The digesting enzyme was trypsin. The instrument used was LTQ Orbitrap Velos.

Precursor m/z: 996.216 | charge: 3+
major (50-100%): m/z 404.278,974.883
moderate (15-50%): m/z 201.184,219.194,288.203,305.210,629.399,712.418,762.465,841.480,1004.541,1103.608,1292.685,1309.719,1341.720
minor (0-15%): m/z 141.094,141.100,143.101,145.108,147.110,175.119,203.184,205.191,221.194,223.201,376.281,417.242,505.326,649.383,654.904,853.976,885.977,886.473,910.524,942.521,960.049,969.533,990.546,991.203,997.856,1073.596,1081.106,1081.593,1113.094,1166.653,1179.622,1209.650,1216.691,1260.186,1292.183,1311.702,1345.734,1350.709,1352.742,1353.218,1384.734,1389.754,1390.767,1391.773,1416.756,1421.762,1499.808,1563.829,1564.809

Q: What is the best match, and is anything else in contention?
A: [iTRAQ8plex]-VTSGIGGK[iTRAQ8plex]DM[Oxidation]AEIVYPDIVELR - almost certain

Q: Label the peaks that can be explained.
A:
* 175.119 = y1
* 288.203 = y2
* 417.242 = y3
* 629.399 = y5
* 841.480 = y7
* 1004.541 = y8
* 1103.608 = y9
* 1216.691 = y10
* 1345.734 = y11
* 1416.756 = y12
* 1563.829 = y13
* 1113.094 = y17^2+
* 1292.183 = y21^2+
* 404.278 = b1
* 505.326 = b2
* 649.383 = b4
* 762.465 = b5
* 654.904 = b8^2+
* 712.418 = b9^2+
* 885.977 = b12^2+
* 942.521 = b13^2+
* 1073.596 = b15^2+
* 1179.622 = b17^2+
* 1499.808 = y13-64
* 1260.186 = y21-64^2+
* 1341.720 = b20-17^2+
* 376.281 = a1
* 974.883 = p-64^3+
* 990.546 = p-17^3+
* 305.210 = cleaved tag
* 886.473 = b12^2+ iso1
* 1292.685 = y21^2+ iso1

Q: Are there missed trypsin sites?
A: Missed cleavage count: 1; located after K8.

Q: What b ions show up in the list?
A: b1, b2, b4, b5, b8, b9, b12, b13, b15 and b17.

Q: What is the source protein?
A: YdbS-like PH domain-containing protein (PTTT1_LOCUS22544, A0A8J9X4Q9), residues 63 to 84.